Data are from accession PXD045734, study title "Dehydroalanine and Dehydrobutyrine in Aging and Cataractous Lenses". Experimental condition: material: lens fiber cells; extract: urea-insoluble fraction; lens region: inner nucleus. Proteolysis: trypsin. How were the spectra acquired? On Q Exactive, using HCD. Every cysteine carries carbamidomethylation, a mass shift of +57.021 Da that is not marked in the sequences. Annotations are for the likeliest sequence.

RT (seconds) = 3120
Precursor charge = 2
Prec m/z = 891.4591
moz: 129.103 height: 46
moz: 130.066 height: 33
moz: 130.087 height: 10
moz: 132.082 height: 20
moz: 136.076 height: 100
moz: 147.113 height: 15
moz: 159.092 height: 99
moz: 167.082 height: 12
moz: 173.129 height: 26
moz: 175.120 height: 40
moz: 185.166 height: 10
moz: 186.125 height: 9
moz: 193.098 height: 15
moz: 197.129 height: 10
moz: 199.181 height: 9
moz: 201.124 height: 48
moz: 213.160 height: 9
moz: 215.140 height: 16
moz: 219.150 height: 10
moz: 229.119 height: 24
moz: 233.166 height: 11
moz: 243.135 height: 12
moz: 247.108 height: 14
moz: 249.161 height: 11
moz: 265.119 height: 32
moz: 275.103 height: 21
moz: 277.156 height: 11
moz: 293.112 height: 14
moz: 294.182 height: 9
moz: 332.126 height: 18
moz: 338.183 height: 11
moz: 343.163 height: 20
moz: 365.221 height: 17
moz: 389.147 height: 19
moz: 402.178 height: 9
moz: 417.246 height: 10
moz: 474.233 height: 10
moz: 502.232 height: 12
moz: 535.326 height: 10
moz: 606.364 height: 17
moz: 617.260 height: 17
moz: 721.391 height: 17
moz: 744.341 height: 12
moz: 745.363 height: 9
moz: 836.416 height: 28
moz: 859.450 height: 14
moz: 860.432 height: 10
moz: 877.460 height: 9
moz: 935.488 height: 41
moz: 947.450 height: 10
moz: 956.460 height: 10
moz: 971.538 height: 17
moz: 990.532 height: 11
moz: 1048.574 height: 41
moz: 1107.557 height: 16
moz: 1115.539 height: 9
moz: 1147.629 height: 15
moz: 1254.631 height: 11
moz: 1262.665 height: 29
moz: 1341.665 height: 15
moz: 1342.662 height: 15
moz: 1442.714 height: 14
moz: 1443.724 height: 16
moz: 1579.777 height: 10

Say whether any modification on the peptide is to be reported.
Yes. Modification entry: deamidation on N10 and deamidation on N11.

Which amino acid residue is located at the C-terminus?
Lysine, K.

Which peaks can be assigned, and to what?
y1 147.113, y2 294.182, y3 365.221, y5 535.326, y6 606.364, y7 721.391, y8 836.416, y9 935.488, y10 1048.574, y11 1147.629, y12 1262.665, b2 293.112, y1-H2O 129.103, y1-NH3 130.087, y2-NH3 277.156, b2-H2O 275.103, b3-H2O 332.126, b4-H2O 389.147, b5-H2O 502.232, b6-H2O 617.260, a2 265.119, GGLD internal 343.163, immonium Y 136.076

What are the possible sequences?
1. EYGGLDVLVN(+0.98)N(+0.98)AGIAFK (0.90)

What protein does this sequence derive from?
Carbonyl reductase [NADPH] 1 (CBR1, P16152), residues 80 to 96.

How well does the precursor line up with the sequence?
Referenced to the computed m/z of 891.4514, the error is +8.6 ppm.